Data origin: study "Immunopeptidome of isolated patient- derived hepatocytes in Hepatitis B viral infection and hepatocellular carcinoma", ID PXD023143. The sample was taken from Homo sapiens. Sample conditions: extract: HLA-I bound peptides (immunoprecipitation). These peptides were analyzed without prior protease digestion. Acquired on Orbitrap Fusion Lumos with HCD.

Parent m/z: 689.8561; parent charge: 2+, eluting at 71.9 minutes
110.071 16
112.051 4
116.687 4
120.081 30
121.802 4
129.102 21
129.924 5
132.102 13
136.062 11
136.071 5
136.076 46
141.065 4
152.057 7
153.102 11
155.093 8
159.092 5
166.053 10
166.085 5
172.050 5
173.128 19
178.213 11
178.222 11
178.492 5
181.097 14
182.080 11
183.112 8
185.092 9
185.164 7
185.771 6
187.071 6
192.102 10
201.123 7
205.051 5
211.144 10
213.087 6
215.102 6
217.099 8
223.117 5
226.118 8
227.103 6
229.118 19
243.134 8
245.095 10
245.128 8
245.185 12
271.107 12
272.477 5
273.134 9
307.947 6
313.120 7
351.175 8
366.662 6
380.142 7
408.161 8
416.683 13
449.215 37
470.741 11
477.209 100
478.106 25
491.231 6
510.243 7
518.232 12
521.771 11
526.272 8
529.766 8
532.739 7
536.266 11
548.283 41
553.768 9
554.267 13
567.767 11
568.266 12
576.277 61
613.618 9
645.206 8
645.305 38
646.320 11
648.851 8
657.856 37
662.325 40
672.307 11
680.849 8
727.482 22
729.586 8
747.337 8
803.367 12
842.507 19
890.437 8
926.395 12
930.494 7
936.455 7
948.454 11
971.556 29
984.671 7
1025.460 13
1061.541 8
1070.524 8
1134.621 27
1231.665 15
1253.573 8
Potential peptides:
1. M[Oxidation]PYEDIRNVIL [0.99]
Modified residues: oxidation on M1
Theoretical neutral mass: 1377.6962 Da
Explained intensity: 24%
Bonds covered: 8 of 10
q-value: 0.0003
From protein: Protein diaphanous homolog 2 (DIAPH2, O60879)
Labelled peaks: 136.076 immonium Y, 657.856 precursor-64^2+, 971.556 y8, 1134.621 y9, 727.482 y6, 842.507 y7, 1231.665 y10, 181.097 b2-64, 132.102 y1, 568.266 b9^2+ isotope, 245.185 y2, 518.232 b8^2+, 567.767 b9^2+, 245.095 b2, 1070.524 b9-64, 408.161 b3, 680.849 precursor-18^2+, 217.099 a2